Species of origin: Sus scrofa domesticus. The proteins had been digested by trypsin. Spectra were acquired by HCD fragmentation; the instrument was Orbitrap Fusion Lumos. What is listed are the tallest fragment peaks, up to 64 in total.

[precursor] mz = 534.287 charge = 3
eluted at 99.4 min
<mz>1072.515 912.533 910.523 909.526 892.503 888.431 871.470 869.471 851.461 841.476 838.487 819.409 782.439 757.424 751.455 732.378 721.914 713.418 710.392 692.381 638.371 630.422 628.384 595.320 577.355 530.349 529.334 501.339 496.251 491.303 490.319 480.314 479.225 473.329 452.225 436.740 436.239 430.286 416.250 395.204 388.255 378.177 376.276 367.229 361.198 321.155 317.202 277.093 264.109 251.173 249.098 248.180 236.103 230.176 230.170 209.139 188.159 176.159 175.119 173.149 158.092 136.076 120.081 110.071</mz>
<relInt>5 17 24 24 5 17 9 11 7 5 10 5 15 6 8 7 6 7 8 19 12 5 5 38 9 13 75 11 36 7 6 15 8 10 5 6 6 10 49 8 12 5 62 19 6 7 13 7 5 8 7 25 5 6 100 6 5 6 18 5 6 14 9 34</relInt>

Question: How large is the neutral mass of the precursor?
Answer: Subtract 1.00728 from the m/z and multiply the result by 3: 1599.839 Da.

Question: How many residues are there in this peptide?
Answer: Residues: 12.

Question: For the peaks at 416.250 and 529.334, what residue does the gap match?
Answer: The gap amounts to 113.084; the matching residue is leucine or isoleucine (L/I) at residue mass 113.084.

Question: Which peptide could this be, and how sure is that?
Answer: [TMT6plex]-WLPSS[Dehydrated]SHVTGYR (confidence 0.85)

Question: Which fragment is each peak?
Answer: 230.170 -> cleaved tag, 529.334 -> b2, 416.250 -> b1, 595.320 -> y5, 496.251 -> y4, 110.071 -> H immonium, 175.119 -> y1, 888.431 -> y8, 782.439 -> b5, 136.076 -> Y immonium, 388.255 -> a1, 869.471 -> b6, 501.339 -> a2, 395.204 -> y3, 479.225 -> y4-NH3, 713.418 -> b4, 732.378 -> y6, 851.461 -> b6-H2O, 321.155 -> y2-NH3, 158.092 -> y1-NH3, 378.177 -> y3-NH3, 819.409 -> y7, 1072.515 -> y10, 841.476 -> a6

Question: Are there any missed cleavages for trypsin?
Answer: No, none.

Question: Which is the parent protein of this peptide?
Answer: Fibronectin (FN1, A0A8D1VDG8), residues 1654 to 1665; number of other genes with the same peptide: 9.